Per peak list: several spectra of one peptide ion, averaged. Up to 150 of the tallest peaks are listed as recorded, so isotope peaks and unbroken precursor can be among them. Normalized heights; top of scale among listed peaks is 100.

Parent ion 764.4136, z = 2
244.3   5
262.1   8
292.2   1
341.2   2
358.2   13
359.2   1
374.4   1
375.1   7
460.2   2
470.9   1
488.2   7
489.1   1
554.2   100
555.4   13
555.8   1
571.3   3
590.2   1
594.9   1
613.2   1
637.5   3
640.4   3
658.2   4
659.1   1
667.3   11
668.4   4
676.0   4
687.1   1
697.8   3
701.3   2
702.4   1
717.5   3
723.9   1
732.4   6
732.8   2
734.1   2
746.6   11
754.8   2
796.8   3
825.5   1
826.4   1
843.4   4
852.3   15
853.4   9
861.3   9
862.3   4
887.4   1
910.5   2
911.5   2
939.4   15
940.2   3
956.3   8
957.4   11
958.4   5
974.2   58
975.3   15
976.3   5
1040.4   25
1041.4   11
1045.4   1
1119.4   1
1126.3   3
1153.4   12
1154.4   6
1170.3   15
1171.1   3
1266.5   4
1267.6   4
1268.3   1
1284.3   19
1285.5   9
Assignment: NM[Oxidation]IITSGQIPVNPK
Estimated confidence: 99%
Chemical formula: C66H114N18O21S
Theoretical neutral mass: 1526.8127 Da
Share of listed intensity explained: 79%
Bonds covered: 9 of 13
Peak labels: 554.2 is y(5)+, 974.2 is b(9)+, 1040.4 is y(10)+, 1284.3 is b(12)+, 939.4 is y(9)+, 1170.3 is b(11)+, 852.3 is y(8)+, 975.3 is b(9)+ 13C, 358.2 is y(3)+, 1153.4 is y(11)+ or b(11)-NH3+, 957.4 is b(9)-NH3+, 1041.4 is y(10)+ 13C, 667.3 is y(6)+, 861.3 is b(8)+, 1285.5 is b(12)+ 13C, 853.4 is y(8)+ 13C, 956.3 is b(9)-H2O+, 262.1 is b(2)+, 488.2 is b(4)+, 375.1 is b(3)+, 958.4 is b(9)-NH3+ 13C, 658.2 is b(6)-H2O+, 1267.6 is b(12)-NH3+, 843.4 is b(8)-H2O+, 668.4 is y(6)+ 13C, 862.3 is b(8)+ 13C, 571.3 is b(5)-H2O+, 341.2 is y(3)-NH3+, 489.1 is b(4)+ 13C, 359.2 is y(3)+ 13C

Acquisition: The sample was sourced from Escherichia coli. Spectra were acquired by CID fragmentation. Fragments were measured at unit resolution, so match them within 0.5 m/z.